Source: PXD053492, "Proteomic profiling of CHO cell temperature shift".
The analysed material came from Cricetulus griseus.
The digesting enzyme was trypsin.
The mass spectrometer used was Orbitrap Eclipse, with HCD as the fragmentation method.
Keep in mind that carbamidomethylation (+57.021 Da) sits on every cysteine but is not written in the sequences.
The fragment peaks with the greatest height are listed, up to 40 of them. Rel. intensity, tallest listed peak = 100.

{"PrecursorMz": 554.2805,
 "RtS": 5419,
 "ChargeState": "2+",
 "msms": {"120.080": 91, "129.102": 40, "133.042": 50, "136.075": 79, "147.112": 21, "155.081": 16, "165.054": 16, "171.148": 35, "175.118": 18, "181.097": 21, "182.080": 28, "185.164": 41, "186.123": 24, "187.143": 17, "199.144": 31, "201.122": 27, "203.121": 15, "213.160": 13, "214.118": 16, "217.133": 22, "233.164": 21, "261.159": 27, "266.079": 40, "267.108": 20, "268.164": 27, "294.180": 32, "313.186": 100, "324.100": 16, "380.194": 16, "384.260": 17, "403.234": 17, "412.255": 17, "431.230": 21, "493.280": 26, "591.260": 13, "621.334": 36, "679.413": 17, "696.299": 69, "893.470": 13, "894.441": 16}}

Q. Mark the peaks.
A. 133.042 [imm(C(cam))] | 136.075 [imm(Y)] | 171.148 [a2] | 199.144 [b2] | 266.079 [y2] | 268.164 [internal PGL] | 313.186 [b3] | 384.260 [a4] | 412.255 [b4] | 431.230 [internal PGLY] | 591.260 [internal PGLYC] | 679.413 [b7] | 696.299 [y6]

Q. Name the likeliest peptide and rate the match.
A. {"VVNVPGLYCS": "98%"}

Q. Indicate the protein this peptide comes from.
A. NADPH:adrenodoxin oxidoreductase, mitochondrial (Fdxr, A0A8C2LAK7), residues 389 to 398 (not unique: other genes encoding it, 1).

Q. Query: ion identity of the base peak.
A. At m/z 313.186 the ion is b3, which denotes the first 3 residues (VVN), charge 1+.